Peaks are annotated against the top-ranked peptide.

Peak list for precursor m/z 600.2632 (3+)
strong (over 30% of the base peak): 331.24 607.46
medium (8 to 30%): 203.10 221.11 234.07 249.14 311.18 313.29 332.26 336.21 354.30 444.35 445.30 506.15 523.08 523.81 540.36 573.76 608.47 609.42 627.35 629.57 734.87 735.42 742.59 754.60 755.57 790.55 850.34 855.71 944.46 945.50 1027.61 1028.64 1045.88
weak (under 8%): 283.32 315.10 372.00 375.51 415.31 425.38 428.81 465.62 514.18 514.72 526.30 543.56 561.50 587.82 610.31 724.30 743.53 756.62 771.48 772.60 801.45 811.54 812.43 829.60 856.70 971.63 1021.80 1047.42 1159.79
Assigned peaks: 234.07 y2, 331.24 y3, 444.35 y4, 607.46 y5, 754.60 y6, 855.71 y7, 354.30 b3, 425.38 b4, 540.36 b5, 627.35 b6, 742.59 b7, 372.00 b7^2, 829.60 b8, 415.31 b8^2, 944.46 b9, 734.87 b13^2, 313.29 y3-H2O, 336.21 b3-H2O, 724.30 b7-H2O, 587.82 b11-H2O^2, 445.30 y4 iso1, 608.47 y5 iso1, 743.53 b7 iso1
Top candidate: SEHADSDSDTFYIPSK
P(correct): 99%
Alternatives: none
PTMs: none | Mass error: -0.9 ppm | Bond coverage: 12 of 15 | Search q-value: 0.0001 | Residues the ladder does not order: S1-H3, S15-K16

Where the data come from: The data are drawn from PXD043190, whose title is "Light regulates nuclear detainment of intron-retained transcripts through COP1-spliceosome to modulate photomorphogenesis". The specimen is from Arabidopsis thaliana. The sample: genotype: DCS4 overexpression (Flag tag); treatment: immunoprecipitation bait DCS4 (Flag tag). Protease: trypsin. Setup: Orbitrap Fusion, HCD. Fragments were measured at unit resolution, so match them within 0.5 m/z.